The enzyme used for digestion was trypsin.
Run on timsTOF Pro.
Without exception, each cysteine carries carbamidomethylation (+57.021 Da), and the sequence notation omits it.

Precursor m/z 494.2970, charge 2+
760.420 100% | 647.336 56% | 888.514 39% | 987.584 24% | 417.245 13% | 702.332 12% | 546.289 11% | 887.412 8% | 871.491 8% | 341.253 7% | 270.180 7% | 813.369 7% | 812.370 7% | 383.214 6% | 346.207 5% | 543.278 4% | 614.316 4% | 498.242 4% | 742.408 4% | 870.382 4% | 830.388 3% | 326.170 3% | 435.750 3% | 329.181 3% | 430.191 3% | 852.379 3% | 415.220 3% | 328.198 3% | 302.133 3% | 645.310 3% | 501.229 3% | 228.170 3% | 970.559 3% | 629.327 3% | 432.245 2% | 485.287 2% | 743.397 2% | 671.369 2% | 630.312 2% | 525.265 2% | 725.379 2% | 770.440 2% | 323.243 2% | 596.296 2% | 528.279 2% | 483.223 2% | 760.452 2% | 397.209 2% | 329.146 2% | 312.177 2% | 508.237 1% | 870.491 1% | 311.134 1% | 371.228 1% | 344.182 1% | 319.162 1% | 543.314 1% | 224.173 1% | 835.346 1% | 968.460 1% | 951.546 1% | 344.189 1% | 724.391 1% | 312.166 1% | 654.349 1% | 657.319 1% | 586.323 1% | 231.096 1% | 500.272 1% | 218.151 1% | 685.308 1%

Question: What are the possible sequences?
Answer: VKLTEAQAK
Confidence: 0.99

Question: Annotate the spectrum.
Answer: y2 at 218.151, b2 at 228.170, internal-TE at 231.096, internal-TEA at 302.133, internal-EAQ-18 at 311.134, b3-18 at 323.243, internal-LTE-18 at 326.170, y3-18 at 328.198, internal-EAQ at 329.146, y3-17 at 329.181, b3 at 341.253, internal-LTE at 344.182, y3 at 346.207, internal-LTEA at 415.220, y4 at 417.245, internal-TEAQ at 430.191, y8-18^2+ at 435.750, precursor-18^2+ at 485.287, y5-18 at 528.279, y5 at 546.289, y6-18 at 629.327, y6-17 at 630.312, y6 at 647.336, y7-18 at 742.408, y7-17 at 743.397, y7 at 760.420, b7 at 770.440, y8-17 at 871.491, y8 at 888.514, precursor at 987.584
Likely also present: VGQGFDAHR (2+), giving y2 at 312.177, y3 at 383.214, y4 at 498.242, y5 at 645.310, y6 at 702.332, b8 at 812.370, y7 at 830.388, y8 at 887.412